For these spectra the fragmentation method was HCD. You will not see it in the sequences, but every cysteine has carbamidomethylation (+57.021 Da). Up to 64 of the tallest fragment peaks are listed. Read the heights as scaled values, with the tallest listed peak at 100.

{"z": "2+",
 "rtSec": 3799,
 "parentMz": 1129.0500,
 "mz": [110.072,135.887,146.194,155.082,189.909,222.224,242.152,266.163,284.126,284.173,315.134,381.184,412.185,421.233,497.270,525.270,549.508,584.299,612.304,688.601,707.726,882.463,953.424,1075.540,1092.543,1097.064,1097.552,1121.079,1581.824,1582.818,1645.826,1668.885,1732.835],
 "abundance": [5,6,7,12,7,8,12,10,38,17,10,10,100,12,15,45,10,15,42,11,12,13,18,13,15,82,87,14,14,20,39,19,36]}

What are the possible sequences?
- PGEQISPEDIVFM(ox)TIYHHK (highly likely)

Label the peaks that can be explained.
imm. H: 110.072
b2: 155.082
internal QI: 242.152
y2-H2O: 266.163
b3: 284.126
y2: 284.173
internal GEQ: 315.134
b4: 412.185
y3: 421.233
b5: 525.270
y4: 584.299
b6: 612.304
b9: 953.424
y8: 1092.543
p-CH4SO++: 1097.064
y13-CH4SO: 1581.824
y13-CH4SO isotope: 1582.818
y13: 1645.826
y14: 1732.835

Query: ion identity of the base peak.
That peak, m/z 412.185, is b4: the first 4 residues (PGEQ), charge 1+.